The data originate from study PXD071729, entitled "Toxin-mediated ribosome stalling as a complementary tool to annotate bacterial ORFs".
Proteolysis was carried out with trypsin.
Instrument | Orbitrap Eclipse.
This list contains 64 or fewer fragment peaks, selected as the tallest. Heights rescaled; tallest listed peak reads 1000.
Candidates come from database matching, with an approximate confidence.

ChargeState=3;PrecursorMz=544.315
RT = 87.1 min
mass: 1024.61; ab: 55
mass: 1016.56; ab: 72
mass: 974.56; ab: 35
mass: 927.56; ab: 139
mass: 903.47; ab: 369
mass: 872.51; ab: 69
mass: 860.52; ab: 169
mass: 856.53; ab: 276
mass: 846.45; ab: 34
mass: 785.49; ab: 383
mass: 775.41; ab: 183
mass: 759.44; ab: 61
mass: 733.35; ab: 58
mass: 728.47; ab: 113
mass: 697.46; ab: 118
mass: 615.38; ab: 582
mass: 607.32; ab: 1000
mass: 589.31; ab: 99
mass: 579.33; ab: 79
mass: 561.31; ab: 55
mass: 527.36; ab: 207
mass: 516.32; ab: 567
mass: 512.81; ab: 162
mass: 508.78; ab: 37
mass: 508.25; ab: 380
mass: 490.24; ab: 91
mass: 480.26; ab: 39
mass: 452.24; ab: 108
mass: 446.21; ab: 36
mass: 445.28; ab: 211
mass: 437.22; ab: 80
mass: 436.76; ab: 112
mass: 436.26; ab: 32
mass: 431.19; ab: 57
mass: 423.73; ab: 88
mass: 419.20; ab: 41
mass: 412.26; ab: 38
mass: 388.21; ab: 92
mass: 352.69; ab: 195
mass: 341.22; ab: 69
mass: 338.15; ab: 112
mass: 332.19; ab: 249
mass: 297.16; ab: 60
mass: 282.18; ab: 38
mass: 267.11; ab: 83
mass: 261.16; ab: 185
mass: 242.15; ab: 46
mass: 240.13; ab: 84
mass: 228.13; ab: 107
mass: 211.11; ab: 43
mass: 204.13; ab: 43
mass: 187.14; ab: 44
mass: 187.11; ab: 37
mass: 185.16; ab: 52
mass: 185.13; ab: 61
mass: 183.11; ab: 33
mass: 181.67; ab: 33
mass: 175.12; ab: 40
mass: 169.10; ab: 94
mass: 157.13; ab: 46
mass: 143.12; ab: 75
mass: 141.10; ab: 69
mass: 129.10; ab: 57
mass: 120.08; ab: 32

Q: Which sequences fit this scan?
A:
1. EHAVAVPAAGLVAIAGGK [98%]

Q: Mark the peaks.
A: {"129.10": "y1-H2O", "141.10": "int(PA-CO)", "157.13": "int(AI-CO)", "169.10": "int(PA)", "185.13": "int(AI)", "187.11": "y2-NH3", "204.13": "y2", "240.13": "int(PAA)", "242.15": "int(AVA)", "261.16": "y3", "267.11": "b2", "297.16": "int(PAAG)", "332.19": "y4", "338.15": "b3", "341.22": "int(AVAV)", "352.69": "b7++", "388.21": "b8++", "419.20": "b4-H2O", "423.73": "b9++", "437.22": "b4", "445.28": "y5", "452.24": "b10++", "480.26": "a5", "490.24": "b5-H2O", "508.25": "b5", "508.78": "b11++", "512.81": "y12++", "516.32": "y6", "579.33": "a6", "589.31": "b6-H2O", "607.32": "b6", "615.38": "y7", "728.47": "y8", "775.41": "b8", "785.49": "y9", "846.45": "b9", "856.53": "y10", "903.47": "b10", "927.56": "y11", "1016.56": "b11", "1024.61": "y12"}

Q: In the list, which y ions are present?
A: y2, y3, y4, y5, y6, y7, y8, y9, y10, y11 and y12.

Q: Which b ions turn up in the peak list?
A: b2, b3, b4, b5, b6, b7, b8, b9, b10 and b11.

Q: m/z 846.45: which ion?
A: That peak, m/z 846.45, is b9: the first 9 residues (EHAVAVPAA), charge 1+.